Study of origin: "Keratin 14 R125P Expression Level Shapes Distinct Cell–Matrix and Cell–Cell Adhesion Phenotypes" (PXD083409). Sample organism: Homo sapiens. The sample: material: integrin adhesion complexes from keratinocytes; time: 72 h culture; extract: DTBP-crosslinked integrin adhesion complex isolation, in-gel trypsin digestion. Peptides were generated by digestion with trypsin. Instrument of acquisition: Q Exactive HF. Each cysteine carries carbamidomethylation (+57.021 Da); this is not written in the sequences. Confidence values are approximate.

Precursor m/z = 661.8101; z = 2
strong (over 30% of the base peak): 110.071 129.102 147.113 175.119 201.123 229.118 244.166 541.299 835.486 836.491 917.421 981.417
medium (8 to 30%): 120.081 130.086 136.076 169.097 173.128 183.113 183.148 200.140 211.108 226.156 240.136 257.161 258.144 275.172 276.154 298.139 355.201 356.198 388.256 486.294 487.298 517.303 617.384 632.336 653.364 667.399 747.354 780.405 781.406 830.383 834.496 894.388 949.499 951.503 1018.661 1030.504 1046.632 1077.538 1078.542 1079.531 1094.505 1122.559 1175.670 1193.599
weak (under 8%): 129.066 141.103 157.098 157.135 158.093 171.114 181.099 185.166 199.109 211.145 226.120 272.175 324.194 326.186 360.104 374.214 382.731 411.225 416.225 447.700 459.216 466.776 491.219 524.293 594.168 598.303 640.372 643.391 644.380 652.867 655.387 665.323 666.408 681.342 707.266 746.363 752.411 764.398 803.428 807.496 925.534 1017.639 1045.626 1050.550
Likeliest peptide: EVLSM(+15.99)DDEIQK (almost certain)
Modified residues: oxidation on M5 | Molecular formula: C54H91N13O23S | Explained intensity: 40% | Bond coverage: 9 of 10 | Source protein: Glutamine--fructose-6-phosphate aminotransferase [isomerizing] 1 (GFPT1, Q06210) | Organism: Homo sapiens | Precursor neutral mass: 1321.606 Da
Peak annotations: y1+ = 147.113; y2+ = 275.172; y3+ = 388.256; y4+ = 517.303; y5+ = 632.336; y6+ = 747.354; y7+ = 894.388; y7++ = 447.700; y8+ = 981.417; y8++ = 491.219; y9+ = 1094.505; b2+ = 229.118; y1-H2O+ = 129.102; y1-NH3+ = 130.086; y2-H2O+ = 257.161; y2-NH3+ = 258.144; y8-CH4SO+ = 917.421; y8-CH4SO++ = 459.216; y9-CH4SO+ = 1030.504; b2-H2O+ = 211.108; b3-H2O+ = 324.194; b4-H2O+ = 411.225; a2+ = 201.123; int(DDE) = 360.104